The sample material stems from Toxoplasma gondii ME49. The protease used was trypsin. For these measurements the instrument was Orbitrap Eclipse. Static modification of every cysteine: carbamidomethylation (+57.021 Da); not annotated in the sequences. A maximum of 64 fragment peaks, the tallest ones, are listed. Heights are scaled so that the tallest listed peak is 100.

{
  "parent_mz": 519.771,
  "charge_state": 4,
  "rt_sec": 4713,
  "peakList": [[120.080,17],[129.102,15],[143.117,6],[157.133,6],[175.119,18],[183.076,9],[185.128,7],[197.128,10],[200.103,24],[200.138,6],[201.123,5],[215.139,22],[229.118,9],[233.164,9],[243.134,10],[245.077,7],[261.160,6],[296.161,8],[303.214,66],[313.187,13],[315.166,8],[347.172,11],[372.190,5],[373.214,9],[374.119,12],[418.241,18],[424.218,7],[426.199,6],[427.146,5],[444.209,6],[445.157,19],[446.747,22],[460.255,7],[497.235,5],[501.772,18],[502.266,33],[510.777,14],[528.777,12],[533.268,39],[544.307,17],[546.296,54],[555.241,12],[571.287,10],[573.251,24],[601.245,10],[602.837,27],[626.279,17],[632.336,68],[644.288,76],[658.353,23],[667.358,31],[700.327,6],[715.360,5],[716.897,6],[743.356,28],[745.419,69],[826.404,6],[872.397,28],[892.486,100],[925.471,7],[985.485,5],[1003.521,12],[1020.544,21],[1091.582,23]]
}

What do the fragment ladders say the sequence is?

With a charge of 4+, the precursor at m/z 519.771 amounts to 2075.055 Da as a neutral molecule.

Series: y; read from: C-terminus; start: water plus a proton (19.018):
y1 175.119: +156.101 = R
y2 303.214: +128.095 = K
y3 418.241: +115.027 = D
y4 533.268: +115.027 = D
y5 632.336: +99.068 = V
y6 745.419: +113.083 = L/I
y7 892.486: +147.067 = F
y8 1020.544: +128.058 = Q
y9 1091.582: +71.038 = A
Gap from the last y ion to MH+: 984.48 = residues left unassigned

Start at 1.007 (a proton) and follow the b series from the N-terminus:
b2 200.138: +199.131 = a gap consistent with A + K
b3 315.166: +115.028 = D
b4 444.209: +129.043 = E
b5 573.251: +129.042 = E
b6 644.288: +71.037 = A
b7 743.356: +99.068 = V
b8 872.397: +129.041 = E
b9 985.485: +113.088 = L/I

These steps get as far as {199.131}DEEAVELAQFLVDDKR, leaving the gaps open. Read L as L or I.

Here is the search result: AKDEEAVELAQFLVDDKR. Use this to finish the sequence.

AK weighs 199.132, for the gap of 199.131.
Its calculated mass is 2075.053 Da, and the precursor gives 2075.055.

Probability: 0.99
Labelled peaks:
120.080 Imm-F
157.133 LA-CO internal
175.119 y1
185.128 LA internal
200.103 AQ internal
200.138 b2
201.123 VE-CO internal
215.139 EL-CO internal
229.118 VE internal
233.164 FL-CO internal
243.134 EL internal
245.077 DE internal
261.160 FL internal
303.214 y2
313.187 LAQ internal
315.166 b3
347.172 AQF internal
373.214 y6²⁺
374.119 DEE internal
418.241 y3
426.199 b4-H2O
444.209 b4
445.157 DEEA internal
446.747 y7²⁺
460.255 LAQF internal
501.772 y8-H2O²⁺
502.266 y8-NH3²⁺
510.777 y8²⁺
533.268 y4
546.296 y9²⁺
555.241 b5-H2O
573.251 b5
602.837 y10²⁺
626.279 b6-H2O
632.336 y5
644.288 b6
658.353 y11-H2O²⁺
667.358 y11²⁺
715.360 a7
716.897 y12²⁺
743.356 b7
745.419 y6
872.397 b8
892.486 y7
985.485 b9
1003.521 y8-NH3
1020.544 y8
1091.582 y9